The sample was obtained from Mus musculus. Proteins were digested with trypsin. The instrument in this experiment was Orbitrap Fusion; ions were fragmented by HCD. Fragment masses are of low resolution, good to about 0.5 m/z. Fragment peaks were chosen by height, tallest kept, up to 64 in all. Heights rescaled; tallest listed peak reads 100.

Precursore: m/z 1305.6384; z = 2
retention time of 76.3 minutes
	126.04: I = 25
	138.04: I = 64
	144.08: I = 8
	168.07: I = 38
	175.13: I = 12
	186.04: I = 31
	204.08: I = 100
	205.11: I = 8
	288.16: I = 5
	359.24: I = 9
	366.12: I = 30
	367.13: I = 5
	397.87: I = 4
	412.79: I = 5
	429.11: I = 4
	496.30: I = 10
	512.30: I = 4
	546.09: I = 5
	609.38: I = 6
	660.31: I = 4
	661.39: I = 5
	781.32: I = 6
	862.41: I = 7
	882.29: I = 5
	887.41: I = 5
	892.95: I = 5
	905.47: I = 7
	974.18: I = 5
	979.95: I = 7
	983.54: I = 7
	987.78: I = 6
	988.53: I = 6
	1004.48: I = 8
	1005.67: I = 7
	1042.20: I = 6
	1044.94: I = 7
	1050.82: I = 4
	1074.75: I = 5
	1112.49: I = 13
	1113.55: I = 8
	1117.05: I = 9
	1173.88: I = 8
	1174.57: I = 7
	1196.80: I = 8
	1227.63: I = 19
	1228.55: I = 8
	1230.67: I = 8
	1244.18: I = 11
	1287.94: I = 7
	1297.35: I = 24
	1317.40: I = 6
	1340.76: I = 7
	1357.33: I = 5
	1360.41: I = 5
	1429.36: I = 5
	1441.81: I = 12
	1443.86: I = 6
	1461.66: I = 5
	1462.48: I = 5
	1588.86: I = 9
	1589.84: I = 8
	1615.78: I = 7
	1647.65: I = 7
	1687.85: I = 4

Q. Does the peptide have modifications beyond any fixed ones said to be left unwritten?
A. No, nothing to report.

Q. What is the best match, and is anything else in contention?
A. YTLSGDGAGTVFTIDETTGDIHAIR (firm)

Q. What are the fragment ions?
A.
- 1227.63: y11
- 1112.49: y10
- 175.13: y1
- 1441.81: y13
- 496.30: y4
- 1588.86: y14
- 359.24: y3
- 1117.05: y22^2
- 1173.88: y23^2
- 1589.84: y14 M+1
- 1228.55: y11 M+1
- 1113.55: y10 M+1
- 1004.48: b11-H2O
- 905.47: b10-H2O
- 1044.94: y20^2
- 1340.76: y12
- 983.54: y9
- 781.32: y7
- 288.16: y2
- 1687.85: y15

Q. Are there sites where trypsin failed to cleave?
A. Zero.

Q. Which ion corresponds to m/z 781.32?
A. At m/z 781.32 the ion is y7, which denotes the last 7 residues (GDIHAIR), charge 1+.

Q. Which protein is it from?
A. Cadherin-12 (Cdh12, Q5RJH3), residues 91 to 115.

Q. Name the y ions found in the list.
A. y1, y2, y3, y4, y7, y9, y10, y11, y12, y13, y14, y15, y20, y22 and y23.